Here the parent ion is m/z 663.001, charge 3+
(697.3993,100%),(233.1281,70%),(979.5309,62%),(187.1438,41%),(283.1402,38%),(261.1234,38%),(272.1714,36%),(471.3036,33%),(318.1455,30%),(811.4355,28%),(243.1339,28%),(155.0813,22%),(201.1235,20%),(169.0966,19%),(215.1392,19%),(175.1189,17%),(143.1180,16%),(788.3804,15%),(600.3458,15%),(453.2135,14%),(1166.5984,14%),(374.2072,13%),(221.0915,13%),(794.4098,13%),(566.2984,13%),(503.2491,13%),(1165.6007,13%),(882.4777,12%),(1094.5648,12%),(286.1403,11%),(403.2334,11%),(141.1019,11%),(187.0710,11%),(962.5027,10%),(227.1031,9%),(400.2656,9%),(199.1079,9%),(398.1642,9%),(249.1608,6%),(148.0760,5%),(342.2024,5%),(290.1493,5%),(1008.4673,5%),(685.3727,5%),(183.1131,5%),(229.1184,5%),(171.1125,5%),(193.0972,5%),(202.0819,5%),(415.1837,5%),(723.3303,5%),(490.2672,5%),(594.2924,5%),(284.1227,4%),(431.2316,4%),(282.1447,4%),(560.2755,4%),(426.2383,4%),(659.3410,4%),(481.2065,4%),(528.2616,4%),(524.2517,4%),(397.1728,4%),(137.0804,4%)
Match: YGPYLEVADPANPEAKPR (prob. 99%)
Molecular formula: C90H135N23O28 | Calculated monoisotopic mass: 1985.9847 Da
Labelled peaks: y1 (175.1189) | y2 (272.1714) | y3 (400.2656) | y4 (471.3036) | y5 (600.3458) | y6 (697.3993) | y7 (811.4355) | y8 (882.4777) | y9 (979.5309) | y9 2+ (490.2672) | y10 (1094.5648) | y11 (1165.6007) | b2 (221.0915) | b3 (318.1455) | b4 (481.2065) | b5 (594.2924) | b6 (723.3303) | b9 (1008.4673) | y7-NH3 (794.4098) | y9-NH3 (962.5027) | a2 (193.0972) | a3 (290.1493) | a4 (453.2135) | a5 (566.2984) | int. PA-CO (141.1019) | int. VA-CO (143.1180) | int. GP (155.0813) | int. PA (169.0966) | int. VA (171.1125) | int. AD (187.0710) | int. PE-CO (199.1079) | int. EV-CO (201.1235) | int. LE-CO (215.1392) | int. PE (227.1031) | int. EV (229.1184) | int. PY-CO (233.1281) | int. LE (243.1339) | int. PY (261.1234) | int. PAN (283.1402) | int. ADP (284.1227) | int. VAD (286.1403) | int. LEV (342.2024) | int. PYL (374.2072) | int. DPAN (398.1642) | int. EVAD (415.1837) | int. GPYL (431.2316) | int. PYLE (503.2491) | y11 M+1 (1166.5984)

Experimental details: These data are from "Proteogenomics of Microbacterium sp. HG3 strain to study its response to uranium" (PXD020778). Sample species: Microbacterium sp. Sample conditions: strain: HG3. Digestion protease: trypsin. Recorded on Q Exactive HF.